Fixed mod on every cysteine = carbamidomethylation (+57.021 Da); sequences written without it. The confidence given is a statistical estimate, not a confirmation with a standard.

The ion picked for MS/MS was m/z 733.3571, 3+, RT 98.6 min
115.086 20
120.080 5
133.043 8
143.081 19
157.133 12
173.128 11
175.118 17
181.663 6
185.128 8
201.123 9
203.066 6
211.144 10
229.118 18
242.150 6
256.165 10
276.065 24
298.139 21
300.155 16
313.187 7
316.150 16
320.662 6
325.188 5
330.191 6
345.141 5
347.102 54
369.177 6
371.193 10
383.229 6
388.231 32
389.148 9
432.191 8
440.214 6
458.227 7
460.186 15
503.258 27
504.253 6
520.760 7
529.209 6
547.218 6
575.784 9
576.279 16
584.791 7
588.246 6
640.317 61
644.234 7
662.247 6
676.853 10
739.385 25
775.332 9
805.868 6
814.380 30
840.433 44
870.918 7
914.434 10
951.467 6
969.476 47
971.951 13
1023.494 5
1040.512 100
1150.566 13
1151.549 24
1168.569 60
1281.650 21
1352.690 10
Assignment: AALDSLCDALQAETVHDNVR
Probability correct: 99%
Other possibilities: nothing close
Modified residues: only the fixed ones
Molecular formula: C90H148N28O34S
Calculated monoisotopic mass: 2197.0433 Da
Mass error: +2.8 ppm
Intensity explained: 90%
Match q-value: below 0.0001
Protein match: Uncharacterized oxidoreductase Rv1543 (Rv1543, P9WGS1)
Species: Mycobacterium tuberculosis
Order not shown by the fragments: C7-D8, N18-V19
Fragment annotation:
- y1, 175.118
- y3, 388.231
- y4, 503.258
- y5, 640.317
- y5^2, 320.662
- y6, 739.385
- y7, 840.433
- y8, 969.476
- y9, 1040.512
- y9^2, 520.760
- y10, 1168.569
- y10^2, 584.791
- y11, 1281.650
- y12, 1352.690
- y12^2, 676.853
- y14^2, 814.380
- y15^2, 870.918
- y16^2, 914.434
- y17^2, 971.951
- b2, 143.081
- b3, 256.165
- b4, 371.193
- b5, 458.227
- y8-18, 951.467
- y9-17, 1023.494
- y10-18, 1150.566
- y10-17, 1151.549
- y10-18^2, 575.784
- y10-17^2, 576.279
- y14-17^2, 805.868
- b5-18, 440.214
- a2, 115.086
- int AL-28, 157.133
- int SL-28, 173.128
- int AL, 185.128
- int SL, 201.123
- int DS, 203.066
- int LD, 229.118
- int LQ, 242.150
- int CD, 276.065
- int LDS-18, 298.139
- int ALD, 300.155
- int ALQ, 313.187
- int LDS, 316.150
- int CDA, 347.102
- int LCD, 389.148
- int LCDA, 460.186
- imm(C(cam)), 133.043

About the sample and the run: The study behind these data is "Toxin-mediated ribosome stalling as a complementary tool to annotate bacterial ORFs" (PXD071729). Sampled organism(s): Mycobacterium tuberculosis H37Rv. Proteins were digested with trypsin. The peptides were measured on Orbitrap Eclipse.